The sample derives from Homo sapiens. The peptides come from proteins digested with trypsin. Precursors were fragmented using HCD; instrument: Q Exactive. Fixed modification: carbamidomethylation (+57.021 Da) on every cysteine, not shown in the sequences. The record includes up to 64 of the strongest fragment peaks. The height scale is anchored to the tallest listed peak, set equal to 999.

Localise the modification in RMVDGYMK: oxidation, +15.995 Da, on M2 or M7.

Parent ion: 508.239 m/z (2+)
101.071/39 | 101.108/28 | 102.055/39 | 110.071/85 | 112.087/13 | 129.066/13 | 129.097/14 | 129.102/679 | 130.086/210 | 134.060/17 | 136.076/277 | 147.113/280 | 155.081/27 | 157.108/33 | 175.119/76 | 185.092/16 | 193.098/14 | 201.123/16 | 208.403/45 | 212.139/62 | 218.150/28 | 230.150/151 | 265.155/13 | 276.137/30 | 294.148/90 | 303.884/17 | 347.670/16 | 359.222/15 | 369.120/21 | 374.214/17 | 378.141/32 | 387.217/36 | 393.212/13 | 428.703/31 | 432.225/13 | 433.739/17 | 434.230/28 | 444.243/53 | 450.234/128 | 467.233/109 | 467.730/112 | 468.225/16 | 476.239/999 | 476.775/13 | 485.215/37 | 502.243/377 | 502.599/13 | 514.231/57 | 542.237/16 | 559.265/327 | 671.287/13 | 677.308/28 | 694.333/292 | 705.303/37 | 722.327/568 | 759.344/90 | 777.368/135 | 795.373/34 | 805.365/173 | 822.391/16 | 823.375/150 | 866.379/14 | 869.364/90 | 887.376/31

It is on M7, making the peptide RMVDGYM[Oxidation]K. The ion evidence from b4 at 502.243, b5 at 559.265 and b6 at 722.327 matches a modified M7 and not a modification on M2.

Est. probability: 99%
Identified fragments: K immonium = 101.11, R-NH3 immonium = 112.09, y1-H2O = 129.10, y1-NH3 = 130.09, Y immonium = 136.08, y1 = 147.11, y2-CH4SO = 230.15, y2-H2O = 276.14, y2 = 294.15, a3 = 359.22, b3 = 387.22, y3-CH4SO = 393.21, y4-CH4SO = 450.23, precursor-CH4SO++ = 476.24, b4-NH3 = 485.22, b4 = 502.24, y4 = 514.23, b5-NH3 = 542.24, b5 = 559.27, a6 = 694.33, b6-NH3 = 705.30, b6 = 722.33, y7-CH4SO = 795.37, b7-CH4SO = 805.37, b7 = 869.36